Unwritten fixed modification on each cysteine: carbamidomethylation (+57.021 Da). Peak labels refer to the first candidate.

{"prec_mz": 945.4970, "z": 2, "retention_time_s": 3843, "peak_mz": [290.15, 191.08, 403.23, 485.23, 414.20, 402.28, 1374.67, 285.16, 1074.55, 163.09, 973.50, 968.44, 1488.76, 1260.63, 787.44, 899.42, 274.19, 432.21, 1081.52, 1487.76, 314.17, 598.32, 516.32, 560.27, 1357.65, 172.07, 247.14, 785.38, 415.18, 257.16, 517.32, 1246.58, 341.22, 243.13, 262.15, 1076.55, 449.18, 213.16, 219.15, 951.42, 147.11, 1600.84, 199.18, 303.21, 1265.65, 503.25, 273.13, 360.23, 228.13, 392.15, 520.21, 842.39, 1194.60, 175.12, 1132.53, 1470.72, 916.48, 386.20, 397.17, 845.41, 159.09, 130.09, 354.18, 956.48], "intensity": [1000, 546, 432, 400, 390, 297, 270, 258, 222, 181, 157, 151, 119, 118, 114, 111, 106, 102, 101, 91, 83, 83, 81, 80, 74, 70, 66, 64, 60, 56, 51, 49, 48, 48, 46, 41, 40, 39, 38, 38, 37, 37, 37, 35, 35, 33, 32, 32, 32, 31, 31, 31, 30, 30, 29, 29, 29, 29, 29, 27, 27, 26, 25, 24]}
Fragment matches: 147.11: y1 | 303.21: y2 | 402.28: y3 | 787.44: y7 | 916.48: y8 | 973.50: y9 | 1074.55: y10 | 1260.63: y11 | 1374.67: y12 | 1487.76: y13 | 1600.84: y14 | 191.08: b1 | 290.15: b2 | 403.23: b3 | 516.32: b4 | 130.09: y1-NH3 | 1357.65: y12-NH3 | 163.09: a1 | 262.15: a2 | 213.16: internal-VL | 228.13: internal-IN | 341.22: internal-LIN | 159.09: imm W | 1488.76: y13 13C
Call: [Carbamyl]-FVLINWTGEGVNDVRK
Estimated confidence: 0.99
Next best: none
Modified residues: carbamylation on the N-terminus | Formula: C85H132N24O25 | Source protein: Drebrin-like protein (DBNL, Q9UJU6) | Location: 79-94 | Residues whose order the peaks leave open: G10-D13

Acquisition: Material from Homo sapiens was analysed. Sample conditions: material: lung tissue; clinical group: lung squamous cell carcinoma tumor; method: label-free LC-MS/MS, Q Exactive, basic reversed-phase fractionation; fraction: bRPLC fraction 02. Proteins were digested with trypsin. Spectra were acquired by HCD fragmentation.